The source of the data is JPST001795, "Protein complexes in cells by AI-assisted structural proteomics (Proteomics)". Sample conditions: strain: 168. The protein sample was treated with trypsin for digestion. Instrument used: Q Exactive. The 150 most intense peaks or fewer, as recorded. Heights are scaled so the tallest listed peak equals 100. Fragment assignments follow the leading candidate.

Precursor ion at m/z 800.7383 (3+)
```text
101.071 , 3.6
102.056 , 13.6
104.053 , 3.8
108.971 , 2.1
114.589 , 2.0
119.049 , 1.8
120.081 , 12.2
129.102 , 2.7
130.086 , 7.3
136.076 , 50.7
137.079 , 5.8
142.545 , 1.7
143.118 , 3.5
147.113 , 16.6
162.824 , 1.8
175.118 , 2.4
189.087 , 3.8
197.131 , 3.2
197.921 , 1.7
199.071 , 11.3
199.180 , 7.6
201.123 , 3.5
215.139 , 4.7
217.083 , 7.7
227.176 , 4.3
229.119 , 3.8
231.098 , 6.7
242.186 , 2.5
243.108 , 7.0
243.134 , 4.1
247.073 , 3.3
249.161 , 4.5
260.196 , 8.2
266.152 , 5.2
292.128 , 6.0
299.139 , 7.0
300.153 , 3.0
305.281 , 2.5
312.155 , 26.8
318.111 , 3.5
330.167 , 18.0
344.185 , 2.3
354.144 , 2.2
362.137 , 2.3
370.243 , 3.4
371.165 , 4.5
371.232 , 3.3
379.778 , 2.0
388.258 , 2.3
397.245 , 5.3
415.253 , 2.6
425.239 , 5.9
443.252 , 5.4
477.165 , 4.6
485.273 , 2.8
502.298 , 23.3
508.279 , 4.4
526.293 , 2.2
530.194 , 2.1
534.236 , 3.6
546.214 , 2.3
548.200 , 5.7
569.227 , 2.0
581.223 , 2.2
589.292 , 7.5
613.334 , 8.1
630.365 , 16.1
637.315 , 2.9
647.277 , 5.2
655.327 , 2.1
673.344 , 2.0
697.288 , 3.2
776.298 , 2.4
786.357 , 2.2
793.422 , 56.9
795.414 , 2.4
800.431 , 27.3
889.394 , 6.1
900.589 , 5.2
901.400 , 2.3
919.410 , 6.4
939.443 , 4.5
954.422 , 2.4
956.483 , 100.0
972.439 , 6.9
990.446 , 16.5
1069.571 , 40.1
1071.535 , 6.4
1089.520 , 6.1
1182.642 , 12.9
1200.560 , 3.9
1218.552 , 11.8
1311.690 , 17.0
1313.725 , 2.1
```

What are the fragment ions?
y1+ at 147.113, y2+ at 260.196, y3+ at 388.258, y4+ at 502.298, y5+ at 630.365, y6+ at 793.422, y7+ at 956.483, y8+ at 1069.571, y9+ at 1182.642, y10+ at 1311.690, b2+ at 217.083, b3+ at 330.167, b4+ at 443.252, b6+ at 673.344, b8+ at 919.410, b9+ at 990.446, b10+ at 1089.520, b11+ at 1218.552, y1-H2O+ at 129.102, y1-NH3+ at 130.086, y2-H2O+ at 242.186, y3-H2O+ at 370.243, y3-NH3+ at 371.232, y4-NH3+ at 485.273, y5-NH3+ at 613.334, y7-NH3+ at 939.443, b2-H2O+ at 199.071, b3-H2O+ at 312.155, b4-H2O+ at 425.239, b5-H2O+ at 526.293, b6-H2O+ at 655.327, b7-H2O+ at 786.357, b8-H2O+ at 901.400, b9-H2O+ at 972.439, b11-H2O+ at 1200.560, a1+ at 102.056, a2+ at 189.087, a4+ at 415.253, IT-H2O internal at 197.131, LI-CO internal at 199.180, SL internal at 201.123, IT internal at 215.139, LI internal at 227.176, VE internal at 229.119, TE internal at 231.098, QN internal at 243.108, EL internal at 243.134, MD internal at 247.073, YQ internal at 292.128, MDA internal at 318.111, ITE internal at 344.185, TEM internal at 362.137, QNQ internal at 371.165, TEMD internal at 477.165, YQNQ internal at 534.236, Imm-Q at 101.071, Imm-M at 104.053, Imm-Y at 136.076, Imm-Y 13C at 137.079

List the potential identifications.
ESLITEMDAVELLYYQNQLK (secure, 99%)

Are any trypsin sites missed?
None present.

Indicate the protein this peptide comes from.
Two-component system WalR/WalK regulatory protein YycI (yycI, Q45612), residues 198 to 217.